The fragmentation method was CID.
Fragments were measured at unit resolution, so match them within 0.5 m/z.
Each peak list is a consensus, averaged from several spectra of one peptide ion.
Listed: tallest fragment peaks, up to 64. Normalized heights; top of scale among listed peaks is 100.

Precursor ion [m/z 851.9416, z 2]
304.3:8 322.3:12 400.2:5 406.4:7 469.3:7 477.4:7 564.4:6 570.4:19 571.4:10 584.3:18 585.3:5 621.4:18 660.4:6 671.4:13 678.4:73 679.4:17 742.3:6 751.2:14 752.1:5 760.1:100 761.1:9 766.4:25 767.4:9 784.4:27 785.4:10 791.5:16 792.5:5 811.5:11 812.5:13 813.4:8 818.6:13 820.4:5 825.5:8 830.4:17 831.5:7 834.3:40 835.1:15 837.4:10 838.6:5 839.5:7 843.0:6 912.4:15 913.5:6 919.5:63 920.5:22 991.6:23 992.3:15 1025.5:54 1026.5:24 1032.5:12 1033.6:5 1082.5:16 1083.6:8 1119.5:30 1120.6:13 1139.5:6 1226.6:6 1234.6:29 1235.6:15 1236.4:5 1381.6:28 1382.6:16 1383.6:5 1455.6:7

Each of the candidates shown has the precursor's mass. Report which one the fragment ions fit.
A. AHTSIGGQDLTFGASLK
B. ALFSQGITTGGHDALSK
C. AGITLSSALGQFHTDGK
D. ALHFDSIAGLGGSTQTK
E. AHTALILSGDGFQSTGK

Choice D, ALHFDSIAGLGGSTQTK.

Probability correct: 99%
Ion assignments: 477.4 [y4], 564.4 [y5], 621.4 [y6], 678.4 [y7], 791.5 [y8], 919.5 [y10], 1032.5 [y11], 1119.5 [y12], 1234.6 [y13], 1381.6 [y14], 760.1 [y15++], 322.3 [b3], 469.3 [b4], 584.3 [b5], 671.4 [b6], 784.4 [b7], 912.4 [b9], 1025.5 [b10], 1082.5 [b11], 1139.5 [b12], 570.4 [b12++], 1226.6 [b13], 1455.6 [b15], 660.4 [y7-H2O], 830.4 [y9-H2O], 304.3 [b3-H2O], 766.4 [b7-H2O], 837.4 [b8-H2O], 843.0 [prec-H2O++], 585.3 [b5 13C], 679.4 [y7 13C], 767.4 [b7-H2O 13C], 785.4 [b7 13C], 792.5 [y8 13C], 838.6 [b8-H2O 13C], 913.5 [b9 13C], 920.5 [y10 13C], 1026.5 [b10 13C], 1033.6 [y11 13C], 1083.6 [b11 13C], 1120.6 [y12 13C], 1235.6 [y13 13C], 1382.6 [y14 13C]